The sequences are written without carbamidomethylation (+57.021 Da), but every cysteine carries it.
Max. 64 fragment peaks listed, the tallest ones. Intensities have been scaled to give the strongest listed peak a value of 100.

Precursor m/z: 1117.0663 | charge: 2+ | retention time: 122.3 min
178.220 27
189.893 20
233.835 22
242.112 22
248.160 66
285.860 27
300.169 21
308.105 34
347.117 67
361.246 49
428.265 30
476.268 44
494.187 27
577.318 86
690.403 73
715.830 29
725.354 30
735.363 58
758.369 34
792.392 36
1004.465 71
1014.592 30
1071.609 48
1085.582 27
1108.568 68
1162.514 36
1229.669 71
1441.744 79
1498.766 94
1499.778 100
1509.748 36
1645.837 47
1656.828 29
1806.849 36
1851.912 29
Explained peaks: y2 = 248.160, y3 = 361.246, y4 = 476.268, y5 = 577.318, y6 = 690.403, y9 = 1014.592, y10 = 1071.609, y12 = 1229.669, y14 = 1441.744, y15 = 1498.766, y16 = 1645.837, b3 = 428.265, b5 = 735.363, b6 = 792.392, b8 = 1004.465, b10 = 1162.514, b13^2+ = 715.830, b15 = 1656.828, parent-NH3^2+ = 1108.568, int. IW = 300.169, int. CF = 308.105, int. WC = 347.117, int. WCF = 494.187, y15 13C = 1499.778
Top candidate: KIWCFGPDGTGPNILTDITK
Posterior probability: 99%
Alternatives: none close
Mods: only the fixed ones; Formula: C101H157N25O30S; Monoisotopic mass: 2232.1249 Da; Bond coverage: 13 of 19; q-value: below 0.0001; Source protein: Elongation factor 2 (EEF2, P13639); Neutral mass: 2232.118 Da; Stretches of unproven order: K1-W3, P7-D8, G9-T10, P12-N13, T19-K20

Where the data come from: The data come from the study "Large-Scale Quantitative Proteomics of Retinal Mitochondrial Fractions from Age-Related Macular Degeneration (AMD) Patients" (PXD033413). Sample: Homo sapiens. Digest: trypsin. Acquired on Orbitrap Fusion Lumos.